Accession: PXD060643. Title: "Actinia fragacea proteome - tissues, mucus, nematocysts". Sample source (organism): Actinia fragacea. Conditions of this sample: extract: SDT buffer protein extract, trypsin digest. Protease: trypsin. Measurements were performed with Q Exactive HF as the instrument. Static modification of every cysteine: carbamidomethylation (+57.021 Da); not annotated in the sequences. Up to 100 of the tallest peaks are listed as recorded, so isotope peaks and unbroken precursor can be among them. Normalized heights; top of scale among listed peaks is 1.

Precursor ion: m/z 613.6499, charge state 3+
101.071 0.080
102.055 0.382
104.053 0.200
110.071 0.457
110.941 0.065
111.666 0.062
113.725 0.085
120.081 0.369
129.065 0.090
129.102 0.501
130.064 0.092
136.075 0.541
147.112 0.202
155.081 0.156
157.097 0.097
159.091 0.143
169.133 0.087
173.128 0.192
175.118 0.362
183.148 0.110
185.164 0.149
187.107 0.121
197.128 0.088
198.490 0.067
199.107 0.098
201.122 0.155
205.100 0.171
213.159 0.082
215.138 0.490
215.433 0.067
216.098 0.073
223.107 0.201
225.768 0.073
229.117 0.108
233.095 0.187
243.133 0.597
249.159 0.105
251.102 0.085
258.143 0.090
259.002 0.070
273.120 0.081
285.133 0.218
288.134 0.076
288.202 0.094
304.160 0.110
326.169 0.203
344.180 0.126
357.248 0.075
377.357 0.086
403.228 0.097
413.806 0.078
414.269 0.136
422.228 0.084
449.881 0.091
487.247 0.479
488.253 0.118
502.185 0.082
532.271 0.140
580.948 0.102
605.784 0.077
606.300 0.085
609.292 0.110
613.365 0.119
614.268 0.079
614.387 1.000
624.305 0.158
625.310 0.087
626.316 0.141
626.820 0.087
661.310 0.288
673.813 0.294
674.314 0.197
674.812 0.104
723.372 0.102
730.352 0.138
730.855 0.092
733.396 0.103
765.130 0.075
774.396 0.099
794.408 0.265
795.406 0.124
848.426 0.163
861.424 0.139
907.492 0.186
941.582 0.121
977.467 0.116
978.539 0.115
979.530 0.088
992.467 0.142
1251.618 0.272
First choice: LETMLGDTAIAVHPQDK
Posterior probability: 99%
Calculated mass: 1837.9244 Da | Precursor mass error: +1.9 ppm | Bond coverage: 9 of 16 | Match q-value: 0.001 | Residues whose order the peaks leave open: L1-E2, M4-L5, G6-A9, P14-D16
Annotation: b2 (243.133); y1-H2O (129.102); a2 (215.138); y4 (487.247); immonium H (110.071); immonium E (102.055); y12 (1251.618); y7 (794.408); b3-H2O (326.169); y1 (147.112); immonium M (104.053); y8 (907.492); y5 (624.305); y12^2 (626.316); b3 (344.180); y7+i (795.406); y4+i (488.253); y6 (723.372); y12^2+i (626.820); y5+i (625.310); y5-H2O (606.300); immonium Q (101.071)